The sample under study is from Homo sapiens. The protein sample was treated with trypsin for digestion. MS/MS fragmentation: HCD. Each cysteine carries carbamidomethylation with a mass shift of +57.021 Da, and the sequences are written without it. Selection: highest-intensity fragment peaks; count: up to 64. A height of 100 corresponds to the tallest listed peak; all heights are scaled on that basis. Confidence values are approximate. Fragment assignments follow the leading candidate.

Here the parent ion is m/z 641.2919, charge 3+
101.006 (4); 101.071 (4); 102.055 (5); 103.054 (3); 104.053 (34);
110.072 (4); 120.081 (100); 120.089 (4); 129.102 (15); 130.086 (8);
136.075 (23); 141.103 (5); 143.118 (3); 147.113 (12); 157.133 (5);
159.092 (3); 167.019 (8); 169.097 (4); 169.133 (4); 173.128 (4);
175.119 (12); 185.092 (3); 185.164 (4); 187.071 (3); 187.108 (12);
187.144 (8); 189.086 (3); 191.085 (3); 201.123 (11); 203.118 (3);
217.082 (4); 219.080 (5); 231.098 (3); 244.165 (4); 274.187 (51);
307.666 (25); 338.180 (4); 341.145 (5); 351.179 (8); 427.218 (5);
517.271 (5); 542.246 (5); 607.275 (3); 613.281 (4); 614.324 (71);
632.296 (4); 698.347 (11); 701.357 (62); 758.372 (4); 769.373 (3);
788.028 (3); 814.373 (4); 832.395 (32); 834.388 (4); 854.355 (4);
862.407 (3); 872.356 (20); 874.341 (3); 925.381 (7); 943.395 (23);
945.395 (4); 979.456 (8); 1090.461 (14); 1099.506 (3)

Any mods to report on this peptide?
No, none to report.

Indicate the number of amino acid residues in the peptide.
Number of residues: 18.

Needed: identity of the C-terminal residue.
Arginine (R)

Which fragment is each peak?
ion	m/z
immonium F	120.081
y5+	614.324
y6+	701.357
y2+	274.187
immonium M	104.053
y7+	832.395
y5++	307.666
b10+	943.395
b9+	872.356
b11+	1090.461
y1+	175.119
internal SL	201.123
y6++	351.179
y8+	979.456
b10-H2O+	925.381
immonium E	102.055
internal PSLED	542.246
a2+	141.103
internal PSLE	427.218
internal MS	219.080
internal PQD	341.145
y4+	517.271
b2+	169.097
b6+	613.281
internal SL-CO	173.128
immonium Q	101.071
y7-H2O+	814.373
b9-H2O+	854.355
internal DA	187.071
internal PS	185.092
internal MS-CO	191.085

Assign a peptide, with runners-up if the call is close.
APSLEDGSDAFMSPQDVR [99%]

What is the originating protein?
Large neutral amino acids transporter small subunit 3 (SLC43A1, O75387), residues 265 to 282.

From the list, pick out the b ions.
b2, b6, b9, b10 and b11.

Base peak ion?
m/z 120.081 is labelled immonium F, which refers to the immonium ion of phenylalanine.